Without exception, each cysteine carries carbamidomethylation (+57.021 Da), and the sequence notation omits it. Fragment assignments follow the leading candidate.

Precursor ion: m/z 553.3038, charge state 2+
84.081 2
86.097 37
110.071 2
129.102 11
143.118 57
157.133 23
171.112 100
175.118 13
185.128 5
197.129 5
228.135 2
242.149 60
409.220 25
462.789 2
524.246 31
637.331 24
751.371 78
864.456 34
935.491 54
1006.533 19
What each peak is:
* 171.11 = b2
* 751.37 = y6
* 242.15 = b3
* 143.12 = a2
* 935.49 = y8
* 86.10 = imm L/I
* 864.46 = y7
* 524.25 = y4
* 409.22 = y3
* 637.33 = y5
* 157.13 = int(AL-CO)
* 1006.53 = y9
* 175.12 = y1
* 185.13 = int(AL)
* 228.14 = int(LN)
Potential peptides: {"VAALNLDAYR": 0.50, "VAALNIDAYR": 0.50}

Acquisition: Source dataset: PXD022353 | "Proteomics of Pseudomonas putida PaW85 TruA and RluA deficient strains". The sample was sourced from Pseudomonas putida KT2440. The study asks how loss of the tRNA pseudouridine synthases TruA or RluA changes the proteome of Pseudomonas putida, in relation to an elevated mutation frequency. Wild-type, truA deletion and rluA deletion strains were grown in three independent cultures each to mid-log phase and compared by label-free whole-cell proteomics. Recorded for this sample: strain: PaW85 (KT2440 isogenic); material: whole cells; genotype: truA deletion; medium: M9 glucose + casamino acids; time: mid-log phase. The enzyme used for digestion was trypsin. Instrument: LTQ Orbitrap XL.